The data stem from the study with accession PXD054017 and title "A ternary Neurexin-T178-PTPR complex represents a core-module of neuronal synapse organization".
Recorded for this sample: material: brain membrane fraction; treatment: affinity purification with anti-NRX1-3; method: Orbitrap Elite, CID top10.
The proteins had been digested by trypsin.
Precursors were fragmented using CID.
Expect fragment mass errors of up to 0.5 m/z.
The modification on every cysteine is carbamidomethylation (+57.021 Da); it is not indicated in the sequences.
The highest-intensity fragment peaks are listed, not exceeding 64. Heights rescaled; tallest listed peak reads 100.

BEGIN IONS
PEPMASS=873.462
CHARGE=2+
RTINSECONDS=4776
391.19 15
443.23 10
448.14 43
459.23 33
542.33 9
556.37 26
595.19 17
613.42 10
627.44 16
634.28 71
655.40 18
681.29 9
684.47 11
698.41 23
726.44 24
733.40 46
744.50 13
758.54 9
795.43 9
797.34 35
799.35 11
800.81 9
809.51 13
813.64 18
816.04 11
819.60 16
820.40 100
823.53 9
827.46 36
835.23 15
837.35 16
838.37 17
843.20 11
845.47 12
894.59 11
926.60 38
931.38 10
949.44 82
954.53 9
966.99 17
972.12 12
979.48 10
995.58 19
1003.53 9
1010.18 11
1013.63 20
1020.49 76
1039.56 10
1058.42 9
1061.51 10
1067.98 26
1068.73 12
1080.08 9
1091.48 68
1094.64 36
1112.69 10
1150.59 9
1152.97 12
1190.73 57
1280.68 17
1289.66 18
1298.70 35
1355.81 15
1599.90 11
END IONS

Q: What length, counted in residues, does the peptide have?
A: Its length is 16 residues.

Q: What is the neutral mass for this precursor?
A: The m/z less the proton mass (1.00728), all multiplied by 2, is 1744.909 Da.

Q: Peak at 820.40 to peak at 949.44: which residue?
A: The spacing of 129.04 matches glutamate (E), whose residue mass is 129.04.

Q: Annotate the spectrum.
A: y3 391.19; y4 448.14; b5 556.37; a6 627.44; y5 634.28; b6 655.40; a7 698.41; b7 726.44; y6 733.40; y7 820.40; b9 926.60; y8-H2O 931.38; y8 949.44; b10-H2O 995.58; b10 1013.63; y9 1020.49; y10 1091.48; b11-H2O 1094.64; b11 1112.69; y11 1190.73; b12-H2O 1280.68; y12 1289.66; b12 1298.70; b13 1355.81; b15 1599.90

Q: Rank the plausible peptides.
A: IMVLVVAAESVWGDEK - 99%